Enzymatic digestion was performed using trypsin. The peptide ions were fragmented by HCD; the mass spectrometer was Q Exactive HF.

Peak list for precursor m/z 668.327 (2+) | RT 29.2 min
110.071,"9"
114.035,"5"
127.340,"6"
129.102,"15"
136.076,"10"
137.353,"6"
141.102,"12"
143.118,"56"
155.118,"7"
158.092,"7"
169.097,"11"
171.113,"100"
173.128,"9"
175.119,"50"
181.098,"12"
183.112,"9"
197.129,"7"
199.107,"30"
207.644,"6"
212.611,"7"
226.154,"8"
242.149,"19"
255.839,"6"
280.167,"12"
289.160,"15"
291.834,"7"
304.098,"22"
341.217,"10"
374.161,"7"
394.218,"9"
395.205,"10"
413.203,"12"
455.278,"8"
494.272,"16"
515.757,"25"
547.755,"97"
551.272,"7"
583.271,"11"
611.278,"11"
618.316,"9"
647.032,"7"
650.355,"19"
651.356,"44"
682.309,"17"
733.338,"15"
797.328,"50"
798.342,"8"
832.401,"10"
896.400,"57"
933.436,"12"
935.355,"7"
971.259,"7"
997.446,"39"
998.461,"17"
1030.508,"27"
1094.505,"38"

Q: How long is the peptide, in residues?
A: Residue count: 13.

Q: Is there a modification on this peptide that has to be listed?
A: Yes. Modification list: oxidation on M9.

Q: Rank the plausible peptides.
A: GIAPTVDAM[+15.9949]ESTK
Posterior probability: 99%

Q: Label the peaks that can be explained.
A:
y1-H2O	129.102
int AP-CO	141.102
a2	143.118
int AP	169.097
b2	171.113
int PT-H2O	181.098
int PT	199.107
b3	242.149
int PTVD	413.203
y10-CH4SO²⁺	515.757
y10²⁺	547.755
y11-CH4SO²⁺	551.272
y11²⁺	583.271
y5	611.278
y6	682.309
y7-CH4SO	733.338
y7	797.328
y8-CH4SO	832.401
y8	896.400
y9	997.446
y10-CH4SO	1030.508
y10	1094.505

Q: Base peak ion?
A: The peak at m/z 171.113 is the ion b2, which here means the first 2 residues (GI), charge 1+.

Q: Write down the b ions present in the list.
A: b2 and b3.

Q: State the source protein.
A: Gliding motility-associated protein GldL (SAMN05192540_0621, A0A1H4JWI2, Maribacter dokdonensis), residues 134 to 146 (not unique: other genes encoding it, 1).

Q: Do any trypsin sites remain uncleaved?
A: None were missed.